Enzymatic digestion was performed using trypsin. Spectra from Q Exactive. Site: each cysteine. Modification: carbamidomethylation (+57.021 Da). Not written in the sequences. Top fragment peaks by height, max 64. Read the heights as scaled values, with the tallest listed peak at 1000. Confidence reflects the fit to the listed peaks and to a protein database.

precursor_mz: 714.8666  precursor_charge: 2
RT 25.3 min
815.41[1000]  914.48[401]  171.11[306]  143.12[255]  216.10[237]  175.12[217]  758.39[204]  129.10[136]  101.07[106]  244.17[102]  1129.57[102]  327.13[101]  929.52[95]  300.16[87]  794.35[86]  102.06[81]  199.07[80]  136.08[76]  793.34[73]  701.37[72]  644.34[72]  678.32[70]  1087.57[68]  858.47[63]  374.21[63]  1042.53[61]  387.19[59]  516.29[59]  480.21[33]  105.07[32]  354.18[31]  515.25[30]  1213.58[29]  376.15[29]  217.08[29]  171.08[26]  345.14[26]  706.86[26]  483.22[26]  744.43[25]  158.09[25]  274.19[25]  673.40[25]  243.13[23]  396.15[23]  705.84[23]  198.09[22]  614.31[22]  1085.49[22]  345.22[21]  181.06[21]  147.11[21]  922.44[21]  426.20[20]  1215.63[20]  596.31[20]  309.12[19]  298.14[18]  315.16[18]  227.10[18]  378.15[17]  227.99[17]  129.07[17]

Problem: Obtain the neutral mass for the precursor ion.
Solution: In daltons, 1427.719, from (m/z − 1.00728) × 2.

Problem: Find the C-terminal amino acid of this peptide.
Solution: Arginine (R).

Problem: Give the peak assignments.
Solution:
175.12 → y(1) +R
274.19 → y(2) +V
345.22 → y(3) +A
516.29 → y(5) +GN
644.34 → y(7) +GA
701.37 → y(8) +G
758.39 → y(9) +G
815.41 → y(10) +G
914.48 → y(11) +V
1042.53 → y(12) +Q
1129.57 → y(13) +S
171.11 → b(2) +GL
300.16 → b(3) +E
387.19 → b(4) +S
515.25 → b(5) +Q
614.31 → b(6) +V
158.09 → y(1)-NH3
596.31 → b(6)-H2O
143.12 → a(2)
129.07 → int. GA
198.09 → int. SQ-H2O
199.07 → int. ES-H2O
216.10 → int. SQ
217.08 → int. ES
243.13 → int. LE
315.16 → int. SQV
327.13 → int. ESQ-H2O
345.14 → int. ESQ
101.07 → imm. Q
102.06 → imm. E

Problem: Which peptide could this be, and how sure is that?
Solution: GLESQVGGGGAGNAVR - 99%